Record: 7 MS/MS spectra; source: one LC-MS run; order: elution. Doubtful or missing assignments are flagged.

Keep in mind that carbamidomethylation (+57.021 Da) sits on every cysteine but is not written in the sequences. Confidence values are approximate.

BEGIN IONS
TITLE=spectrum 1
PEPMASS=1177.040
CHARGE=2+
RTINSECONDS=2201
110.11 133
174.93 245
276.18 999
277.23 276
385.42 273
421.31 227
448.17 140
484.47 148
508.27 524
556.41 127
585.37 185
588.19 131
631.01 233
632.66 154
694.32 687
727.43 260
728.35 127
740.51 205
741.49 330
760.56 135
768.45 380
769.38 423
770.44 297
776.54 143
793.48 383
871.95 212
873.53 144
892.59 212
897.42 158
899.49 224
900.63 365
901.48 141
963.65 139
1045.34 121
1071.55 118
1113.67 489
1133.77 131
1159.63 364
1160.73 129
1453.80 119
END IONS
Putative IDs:
- VLMTDAHMPPHQQGSHHGDTR as its M+1 isotope - 90%
Modifications: none | Chemical formula: C97H150N34O31S2
Matched peaks: 110.11 H immonium, 276.18 y2, 448.17 y4, 585.37 y5, 727.43 y13++, 740.51 a7, 768.45 b7, 899.49 b8, 1453.80 y13

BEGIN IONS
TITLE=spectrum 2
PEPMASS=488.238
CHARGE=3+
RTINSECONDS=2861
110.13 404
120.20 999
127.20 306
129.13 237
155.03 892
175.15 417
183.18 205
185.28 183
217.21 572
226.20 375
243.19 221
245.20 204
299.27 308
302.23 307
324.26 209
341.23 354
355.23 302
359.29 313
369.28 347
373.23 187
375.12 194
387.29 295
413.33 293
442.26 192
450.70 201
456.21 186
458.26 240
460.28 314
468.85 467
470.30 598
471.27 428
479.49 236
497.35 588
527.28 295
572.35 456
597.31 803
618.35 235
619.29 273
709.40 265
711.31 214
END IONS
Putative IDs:
- [Delta:H(2)C(2)]-AGAPFGPGANPMHGR - 85%
Modifications: an acetaldehyde adduct on the N-terminus
Matched peaks: 110.13 H immonium, 120.20 F immonium, 127.20 a2, 155.03 b2, 175.15 y1, 185.28 y3++, 226.20 b3, 299.27 y5++, 341.23 b8++, 369.28 y3, 413.33 y12+++, 442.26 a5, 456.21 y14+++, 468.85 y9++, 470.30 b5, 497.35 y10++, 527.28 b6, 597.31 y5, 619.29 y12++, 711.31 y6

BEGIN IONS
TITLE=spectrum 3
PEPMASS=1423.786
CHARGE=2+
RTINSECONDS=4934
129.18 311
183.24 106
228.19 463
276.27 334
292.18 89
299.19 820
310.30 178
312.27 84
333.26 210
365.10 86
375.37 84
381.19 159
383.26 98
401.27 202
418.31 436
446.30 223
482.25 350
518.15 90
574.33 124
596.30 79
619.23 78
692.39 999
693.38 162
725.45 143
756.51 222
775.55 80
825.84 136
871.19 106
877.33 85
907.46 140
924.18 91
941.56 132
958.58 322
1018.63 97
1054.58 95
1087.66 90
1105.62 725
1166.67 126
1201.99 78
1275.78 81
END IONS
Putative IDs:
- INAFKPTADRPFVLGLPTGGTPLTAYK as its M+1 isotope - 99%
Modifications: none | Chemical formula: C133H209N33O36
Matched peaks: 129.18 y1-H2O, 228.19 b2, 292.18 y2-H2O, 299.19 b3, 310.30 y2, 381.19 y3, 418.31 a4, 446.30 b4, 482.25 y4, 574.33 b5, 692.39 y6, 693.38 y6 isotope, 775.55 y7-H2O, 871.19 b16++, 907.46 y9, 941.56 b9-NH3, 958.58 b9, 1087.66 y11-H2O, 1105.62 y11, 1275.78 y13

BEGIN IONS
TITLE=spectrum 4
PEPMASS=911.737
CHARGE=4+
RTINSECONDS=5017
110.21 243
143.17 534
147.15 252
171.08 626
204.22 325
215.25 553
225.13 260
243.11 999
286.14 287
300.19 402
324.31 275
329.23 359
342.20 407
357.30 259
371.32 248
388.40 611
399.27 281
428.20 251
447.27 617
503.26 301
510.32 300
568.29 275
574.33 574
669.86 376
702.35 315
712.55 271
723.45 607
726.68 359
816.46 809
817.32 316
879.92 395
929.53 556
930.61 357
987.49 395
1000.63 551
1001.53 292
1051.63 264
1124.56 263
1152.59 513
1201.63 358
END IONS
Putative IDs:
- VAGEALSRPVVSDGLVLIHTSN[Deamidated]GQLQALNEADGAIK - 70%
- VAGEALSRPVVSDGLVLIHTSNGQ[Deamidated]LQALNEADGAIK - 10%
Matched peaks, taking the likeliest candidate: 110.21 H immonium, 143.17 a2, 147.15 y1, 171.08 b2, 357.30 b4, 371.32 y4-NH3, 388.40 y4, 428.20 b5, 503.26 y5, 574.33 y6, 669.86 b14++, 726.68 b15++, 1051.63 b21++ or a11, 1201.63 b24++

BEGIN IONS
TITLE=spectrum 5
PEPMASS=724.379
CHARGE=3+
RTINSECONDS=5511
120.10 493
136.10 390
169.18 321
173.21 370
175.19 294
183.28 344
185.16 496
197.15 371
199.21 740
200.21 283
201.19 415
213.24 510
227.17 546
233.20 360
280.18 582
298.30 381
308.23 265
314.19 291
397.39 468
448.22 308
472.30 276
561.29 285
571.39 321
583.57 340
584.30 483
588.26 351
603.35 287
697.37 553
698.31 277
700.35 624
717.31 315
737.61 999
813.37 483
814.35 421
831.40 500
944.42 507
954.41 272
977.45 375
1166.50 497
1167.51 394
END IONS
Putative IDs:
- VLGAADGLPPLPDTEYLLCR as its M+1 isotope - 90%
Modifications: only the fixed ones | Chemical formula: C97H156N24O30S
Matched peaks: 136.10 Y immonium, 175.19 y1, 185.16 a2, 213.24 b2, 448.22 y3, 561.29 y4, 584.30 b7, 697.37 b8, 698.31 b8 isotope, 737.61 y12++, 954.41 y7, 1166.50 y9, 1167.51 y9 isotope

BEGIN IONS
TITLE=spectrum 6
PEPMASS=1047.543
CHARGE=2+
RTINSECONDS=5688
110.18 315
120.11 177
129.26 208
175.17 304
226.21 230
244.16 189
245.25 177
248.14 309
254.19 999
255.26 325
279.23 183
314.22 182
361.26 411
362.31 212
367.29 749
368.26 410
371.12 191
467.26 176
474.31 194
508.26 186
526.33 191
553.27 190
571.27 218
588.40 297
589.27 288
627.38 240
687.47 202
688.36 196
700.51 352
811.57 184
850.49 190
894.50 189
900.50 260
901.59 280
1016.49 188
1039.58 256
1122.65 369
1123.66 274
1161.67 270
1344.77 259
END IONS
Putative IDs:
- GPMSTLYGSDAIGGVVN[Deamidated]IITK - 65%
Matched peaks: 248.14 y2, 361.26 y3, 474.31 y4, 508.26 y10++, 571.27 y5-H2O, 894.50 b9, 901.59 y9, 1344.77 y14

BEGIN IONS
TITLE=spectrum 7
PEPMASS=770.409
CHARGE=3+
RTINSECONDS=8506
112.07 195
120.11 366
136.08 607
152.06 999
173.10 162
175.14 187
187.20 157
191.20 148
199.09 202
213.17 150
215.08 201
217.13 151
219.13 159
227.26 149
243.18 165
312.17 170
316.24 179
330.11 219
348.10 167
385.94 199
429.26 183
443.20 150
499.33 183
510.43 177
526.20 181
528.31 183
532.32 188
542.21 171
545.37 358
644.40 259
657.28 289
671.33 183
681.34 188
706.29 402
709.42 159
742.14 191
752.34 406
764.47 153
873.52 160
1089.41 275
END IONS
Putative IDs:
- FAETLFPTITVDTNDVGITVR - 90%
Modifications: none | Chemical formula: C104H165N25O34
Matched peaks: 120.11 F immonium, 175.14 y1, 191.20 a2, 219.13 b2, 330.11 b3-H2O, 348.10 b3, 528.31 y5-NH3, 545.37 y5, 644.40 y6, 681.34 a6, 709.42 b6, 752.34 y14++, 764.47 precursor-H2O+++, 873.52 y8, 1089.41 y10

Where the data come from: The digesting enzyme was trypsin. Instrument | Orbitrap Fusion Lumos. The fragment scans are low resolution (about ±0.5 m/z).